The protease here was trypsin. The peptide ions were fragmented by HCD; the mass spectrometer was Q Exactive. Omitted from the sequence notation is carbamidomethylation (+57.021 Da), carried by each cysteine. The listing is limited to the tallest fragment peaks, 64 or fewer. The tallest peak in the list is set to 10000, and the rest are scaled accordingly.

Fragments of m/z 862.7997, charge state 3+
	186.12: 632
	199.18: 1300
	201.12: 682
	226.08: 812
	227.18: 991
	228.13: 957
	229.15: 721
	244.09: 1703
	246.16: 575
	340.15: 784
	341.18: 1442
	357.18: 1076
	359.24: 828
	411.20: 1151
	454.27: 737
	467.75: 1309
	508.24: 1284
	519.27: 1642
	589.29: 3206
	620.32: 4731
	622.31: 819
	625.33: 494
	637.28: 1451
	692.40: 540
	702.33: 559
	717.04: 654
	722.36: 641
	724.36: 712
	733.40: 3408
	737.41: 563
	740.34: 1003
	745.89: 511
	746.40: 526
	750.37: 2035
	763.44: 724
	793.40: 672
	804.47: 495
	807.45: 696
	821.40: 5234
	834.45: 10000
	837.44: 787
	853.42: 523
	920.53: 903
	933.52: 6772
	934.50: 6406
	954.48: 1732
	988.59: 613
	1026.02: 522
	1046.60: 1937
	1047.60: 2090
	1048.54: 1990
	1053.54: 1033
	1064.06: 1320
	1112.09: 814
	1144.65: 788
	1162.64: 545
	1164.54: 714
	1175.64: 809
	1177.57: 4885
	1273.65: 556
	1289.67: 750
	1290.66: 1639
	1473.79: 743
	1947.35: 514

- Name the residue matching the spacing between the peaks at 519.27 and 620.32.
  A difference of 101.05 is observed; it matches threonine (T), residue mass 101.05.

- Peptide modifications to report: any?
  No reportable modification.

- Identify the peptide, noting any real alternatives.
  HLLPPPSEELALNELVTLTCLAR (prob. 99%)

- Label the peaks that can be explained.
  y7 = 834.45; y8 = 933.52; y5 = 620.32; y6 = 733.40; y9 M+1 = 1047.60; y9 = 1046.60; y4 = 519.27; int. PPPSEE = 637.28; int. PPPSE = 508.24; int. LNE = 357.18; y3 = 359.24; y20^2 = 1112.09; y10 = 1175.64; y11 = 1289.67; y2 = 246.16; y13^2 = 737.41

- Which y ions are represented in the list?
  y2, y3, y4, y5, y6, y7, y8, y9, y10, y11, y13 and y20.

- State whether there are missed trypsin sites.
  No site was missed.

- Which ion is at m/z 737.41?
  Ion y13^2 is the peak at m/z 737.41: the last 13 residues (ALNELVTLTCLAR), charge 2+.